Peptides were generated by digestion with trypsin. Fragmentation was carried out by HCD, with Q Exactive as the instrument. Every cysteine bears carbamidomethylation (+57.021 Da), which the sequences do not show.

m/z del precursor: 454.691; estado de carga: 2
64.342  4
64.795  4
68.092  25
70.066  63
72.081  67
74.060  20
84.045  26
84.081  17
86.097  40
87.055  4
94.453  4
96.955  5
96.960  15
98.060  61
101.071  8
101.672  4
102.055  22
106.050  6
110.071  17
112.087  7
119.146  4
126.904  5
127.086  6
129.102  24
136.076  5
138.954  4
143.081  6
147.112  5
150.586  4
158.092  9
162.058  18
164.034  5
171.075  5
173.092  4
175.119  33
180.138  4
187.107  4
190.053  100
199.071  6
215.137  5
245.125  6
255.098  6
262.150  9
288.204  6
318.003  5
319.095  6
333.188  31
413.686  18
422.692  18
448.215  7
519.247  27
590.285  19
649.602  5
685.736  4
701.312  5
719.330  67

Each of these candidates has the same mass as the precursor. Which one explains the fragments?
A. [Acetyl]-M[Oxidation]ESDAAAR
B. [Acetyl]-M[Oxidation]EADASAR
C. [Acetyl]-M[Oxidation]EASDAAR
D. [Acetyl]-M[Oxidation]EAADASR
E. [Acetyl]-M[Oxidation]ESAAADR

The peptide is [Acetyl]-M[Oxidation]EAADASR (D). b and y ions matched: 5 for A, 7 for B, 6 for C, 9 for D and 5 for E.

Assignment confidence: 99%
Explained peaks: 84.045 [imm E-H2O], 102.055 [imm E], 112.087 [imm R-NH3], 158.092 [y1-NH3], 162.058 [a1], 175.119 [y1], 190.053 [b1], 245.125 [y2-NH3], 255.098 [b2-CH4SO], 262.150 [y2], 319.095 [b2], 333.188 [y3], 422.692 [precursor-CH4SO++], 448.215 [y4], 519.247 [y5], 590.285 [y6], 701.312 [y7-H2O], 719.330 [y7]